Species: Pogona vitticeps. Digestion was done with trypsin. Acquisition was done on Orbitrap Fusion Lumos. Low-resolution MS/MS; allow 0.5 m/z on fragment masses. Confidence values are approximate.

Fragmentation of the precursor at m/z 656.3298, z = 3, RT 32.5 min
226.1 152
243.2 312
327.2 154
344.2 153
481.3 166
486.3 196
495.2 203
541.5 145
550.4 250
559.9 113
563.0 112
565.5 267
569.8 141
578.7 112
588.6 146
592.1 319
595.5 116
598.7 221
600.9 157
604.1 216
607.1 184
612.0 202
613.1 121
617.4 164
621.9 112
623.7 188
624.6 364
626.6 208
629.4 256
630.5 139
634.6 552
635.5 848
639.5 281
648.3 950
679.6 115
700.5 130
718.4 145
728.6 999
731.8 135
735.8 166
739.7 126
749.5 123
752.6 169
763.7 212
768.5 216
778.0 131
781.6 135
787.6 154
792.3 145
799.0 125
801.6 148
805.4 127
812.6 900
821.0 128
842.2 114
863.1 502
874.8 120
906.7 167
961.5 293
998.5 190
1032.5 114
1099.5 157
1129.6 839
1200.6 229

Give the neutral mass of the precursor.
Subtract 1.00728 from the m/z and multiply the result by 3: 1965.968 Da.

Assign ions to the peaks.
961.5 (y8) | 481.3 (y8^2) | 1032.5 (y9 +A) | 1129.6 (y10 +P) | 565.5 (y10^2) | 1200.6 (y11 +A) | 600.9 (y11^2) | 728.6 (y14^2 +PSA) | 486.3 (y14^3) | 812.6 (y16^2 +PA) | 863.1 (y17^2 +T) | 243.2 (b2 +NQ) | 344.2 (b3 +T) | 639.5 (b14^2) | 226.1 (b2-NH3) | 327.2 (b3-NH3)

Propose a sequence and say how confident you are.
NQTPAPSAAPAPSSSKYHR
Match probability: 99%

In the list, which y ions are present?
y8, y9, y10, y11, y14, y16 and y17.

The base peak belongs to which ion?
For m/z 728.6, the assignment is y14^2: the last 14 residues (PSAAPAPSSSKYHR), charge 2+.

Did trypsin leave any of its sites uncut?
Missed cleavages: 1; C-terminal to K16.